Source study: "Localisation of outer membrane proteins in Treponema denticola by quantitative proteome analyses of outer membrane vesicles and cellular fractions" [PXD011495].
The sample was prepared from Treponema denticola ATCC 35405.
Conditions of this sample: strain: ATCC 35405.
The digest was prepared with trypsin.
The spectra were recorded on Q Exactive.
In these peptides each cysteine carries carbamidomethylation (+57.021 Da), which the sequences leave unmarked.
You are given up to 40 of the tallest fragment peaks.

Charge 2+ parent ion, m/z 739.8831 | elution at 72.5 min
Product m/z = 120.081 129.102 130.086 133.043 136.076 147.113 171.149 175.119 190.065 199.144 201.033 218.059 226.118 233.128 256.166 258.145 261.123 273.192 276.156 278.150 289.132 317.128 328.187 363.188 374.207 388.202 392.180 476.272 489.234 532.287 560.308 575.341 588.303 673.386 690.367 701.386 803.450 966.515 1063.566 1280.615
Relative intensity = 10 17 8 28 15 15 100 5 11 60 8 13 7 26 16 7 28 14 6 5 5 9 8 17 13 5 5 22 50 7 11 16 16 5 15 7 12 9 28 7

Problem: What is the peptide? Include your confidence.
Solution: VVGCPYLDVLSEK
ID confidence: 99%

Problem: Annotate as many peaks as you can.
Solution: 129.102 -> y1-18, 130.086 -> y1-17, 133.043 -> imm. C(cam), 136.076 -> imm. Y, 147.113 -> y1, 171.149 -> a2, 190.065 -> internal-GC-28, 199.144 -> b2, 218.059 -> internal-GC, 233.128 -> internal-PY-28, 256.166 -> b3, 258.145 -> y2-18, 261.123 -> internal-PY, 276.156 -> y2, 317.128 -> internal-VGC, 328.187 -> internal-LDV, 363.188 -> y3, 374.207 -> internal-PYL, 392.180 -> internal-YLD, 476.272 -> y4, 489.234 -> internal-PYLD, 532.287 -> y9^2+, 575.341 -> y5, 588.303 -> internal-PYLDV, 690.367 -> y6, 701.386 -> internal-PYLDVL, 803.450 -> y7, 966.515 -> y8, 1063.566 -> y9, 1280.615 -> y11

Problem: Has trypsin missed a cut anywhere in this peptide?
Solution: No, none.